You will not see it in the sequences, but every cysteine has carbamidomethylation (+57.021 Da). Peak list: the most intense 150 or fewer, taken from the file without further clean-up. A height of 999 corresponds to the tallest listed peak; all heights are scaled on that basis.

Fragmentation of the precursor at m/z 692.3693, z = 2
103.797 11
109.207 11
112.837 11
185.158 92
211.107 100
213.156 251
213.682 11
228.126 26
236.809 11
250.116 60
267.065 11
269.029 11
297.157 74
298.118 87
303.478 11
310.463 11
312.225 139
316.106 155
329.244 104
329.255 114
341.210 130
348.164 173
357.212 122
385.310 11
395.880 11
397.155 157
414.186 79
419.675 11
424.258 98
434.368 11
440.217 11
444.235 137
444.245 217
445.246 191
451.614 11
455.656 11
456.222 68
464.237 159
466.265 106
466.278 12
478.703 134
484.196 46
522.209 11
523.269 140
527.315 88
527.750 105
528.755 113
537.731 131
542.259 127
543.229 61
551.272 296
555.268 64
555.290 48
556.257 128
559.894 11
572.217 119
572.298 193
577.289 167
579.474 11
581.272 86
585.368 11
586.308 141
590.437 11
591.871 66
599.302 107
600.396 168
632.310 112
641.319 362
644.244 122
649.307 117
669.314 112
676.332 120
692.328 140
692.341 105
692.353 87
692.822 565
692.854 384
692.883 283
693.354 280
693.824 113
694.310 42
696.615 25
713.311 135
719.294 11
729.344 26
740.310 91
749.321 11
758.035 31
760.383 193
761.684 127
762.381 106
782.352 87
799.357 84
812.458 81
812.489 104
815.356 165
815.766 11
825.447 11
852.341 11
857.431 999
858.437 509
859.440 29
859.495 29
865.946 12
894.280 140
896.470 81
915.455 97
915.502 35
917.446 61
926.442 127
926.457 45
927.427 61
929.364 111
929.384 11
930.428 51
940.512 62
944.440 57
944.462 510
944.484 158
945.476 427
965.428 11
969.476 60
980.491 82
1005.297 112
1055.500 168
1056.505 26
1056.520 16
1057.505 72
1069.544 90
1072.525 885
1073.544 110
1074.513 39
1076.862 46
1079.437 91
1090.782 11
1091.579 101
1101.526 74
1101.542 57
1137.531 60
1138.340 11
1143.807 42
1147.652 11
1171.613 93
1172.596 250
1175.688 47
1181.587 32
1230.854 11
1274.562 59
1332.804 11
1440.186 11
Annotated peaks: 444.245 [y4] | 572.298 [y5] | 760.383 [y7] | 857.431 [y8] | 944.462 [y9] | 1072.525 [y10] | 1171.613 [y11] | 586.308 [y11^2+] | 213.156 [b2] | 312.225 [b3] | 527.315 [b5] | 812.458 [b8] | 940.512 [b9] | 555.268 [y5-NH3] | 926.457 [y9-H2O] | 927.427 [y9-NH3] | 1055.500 [y10-NH3] | 527.750 [y10-H2O^2+] | 577.289 [y11-H2O^2+] | 1091.579 [b11-NH3] | 297.157 [QPA internal] | 858.437 [y8 isotope] | 859.440 [y8 2nd isotope] | 1056.505 [y10-NH3 isotope]
Interpretation: VLVQSPSTQPAEK 99%
PTMs: none; Chemical formula: C60H102N16O21; Monoisotopic mass: 1382.7405 Da; Mass error: -11.9 ppm; Explained intensity: 32%; Cleavages seen: 7 of 12; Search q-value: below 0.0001; Protein: Matrix-remodeling-associated protein 5 (MXRA5, Q9NR99); Order not fixed by the main ion series: V1-L2, S7-T8, P10-K13

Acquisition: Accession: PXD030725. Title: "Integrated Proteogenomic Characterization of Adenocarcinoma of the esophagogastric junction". Organism(s): Homo sapiens. Sample details: material: esophagogastric junction tissue. Proteins were subjected to digestion with trypsin. Data acquired on autoflex.